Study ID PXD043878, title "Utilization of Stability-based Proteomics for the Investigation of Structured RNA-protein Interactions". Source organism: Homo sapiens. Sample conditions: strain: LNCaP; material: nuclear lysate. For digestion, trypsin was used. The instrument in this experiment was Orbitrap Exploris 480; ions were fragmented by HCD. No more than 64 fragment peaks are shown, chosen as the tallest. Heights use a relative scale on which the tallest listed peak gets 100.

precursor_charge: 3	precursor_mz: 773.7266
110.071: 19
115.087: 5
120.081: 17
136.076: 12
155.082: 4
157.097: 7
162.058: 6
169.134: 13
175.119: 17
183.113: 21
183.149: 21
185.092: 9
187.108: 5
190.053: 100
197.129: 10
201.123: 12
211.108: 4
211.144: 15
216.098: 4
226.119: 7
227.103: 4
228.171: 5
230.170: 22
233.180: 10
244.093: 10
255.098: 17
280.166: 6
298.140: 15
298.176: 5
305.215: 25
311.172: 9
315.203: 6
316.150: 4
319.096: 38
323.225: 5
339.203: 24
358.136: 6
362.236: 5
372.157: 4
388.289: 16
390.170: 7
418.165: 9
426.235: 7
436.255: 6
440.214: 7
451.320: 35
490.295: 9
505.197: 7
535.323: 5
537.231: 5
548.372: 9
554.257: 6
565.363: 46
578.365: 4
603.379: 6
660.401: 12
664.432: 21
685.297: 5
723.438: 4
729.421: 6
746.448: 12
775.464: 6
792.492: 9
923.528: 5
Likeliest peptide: (ac)-M(ox)EVSPLQPVNENMQVNK(tmtpro) - 99%
Share of listed intensity explained: 55%; Organism: Homo sapiens; Observed mass: 2318.158 Da; Order taken from the database: P5-N12
Annotation: a1 (162.058), b1 (190.053), b2-64 (255.098), int(SPL-18) (280.166), int(EVS-18) (298.140), int(SPL) (298.176), tag ion (305.215), int(PVN) (311.172), int(EVS) (316.150), b2 (319.096), int(PLQ) (339.203), int(NEN) (358.136), a3 (390.170), b3 (418.165), int(SPLQ) (426.235), int(PLQP) (436.255), int(PVNE) (440.214), y1 (451.320), b4 (505.197), int(PLQPV) (535.323), int(PVNEN) (554.257), y2 (565.363), y3 (664.432), int(PVNENM) (685.297), y4-17 (775.464), y4 (792.492), y5 (923.528)